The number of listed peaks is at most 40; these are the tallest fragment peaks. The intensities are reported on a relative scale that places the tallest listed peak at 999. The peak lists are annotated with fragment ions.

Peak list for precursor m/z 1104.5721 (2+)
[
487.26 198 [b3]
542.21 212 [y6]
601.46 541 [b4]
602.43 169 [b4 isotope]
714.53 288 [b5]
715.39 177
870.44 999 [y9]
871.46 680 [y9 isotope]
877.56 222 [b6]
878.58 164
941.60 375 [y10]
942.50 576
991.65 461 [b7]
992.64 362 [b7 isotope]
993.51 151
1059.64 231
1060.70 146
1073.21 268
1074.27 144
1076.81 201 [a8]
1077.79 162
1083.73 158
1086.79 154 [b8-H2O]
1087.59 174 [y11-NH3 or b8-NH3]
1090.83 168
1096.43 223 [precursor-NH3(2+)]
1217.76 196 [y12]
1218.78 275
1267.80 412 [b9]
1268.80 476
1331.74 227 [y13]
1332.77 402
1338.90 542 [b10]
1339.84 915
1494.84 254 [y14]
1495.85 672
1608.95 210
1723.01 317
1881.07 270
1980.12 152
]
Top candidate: [TMT6plex]-SGLNIYNLYAPC[Carbamidomethyl]AGGVPGR (90%)
Elemental formula: C95[13C]4H155N26[15N]O28S
Calculated mass: 2207.1360 Da
Matched intensity: 53%
Protein match: Lysosomal protective protein (Ctsa, P16675)
Position in protein: 265-283
Protein's organism: Mus musculus
Observed mass: 2207.130 Da
Order taken from the database: S1-L3, L8-Y9, P11-A13, G14-R19

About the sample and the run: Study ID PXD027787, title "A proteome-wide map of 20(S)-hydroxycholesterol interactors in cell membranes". Sample from Mus musculus. Sample details: strain: NIH3T3; material: cell lysate; extract: biotinylated 20(S)-hydroxycholesterol probe pulldown; method: TMT10plex labelling, real-time search. The digestion used trypsin. These are CID spectra. MS2 resolution: low (0.5 m/z tolerance).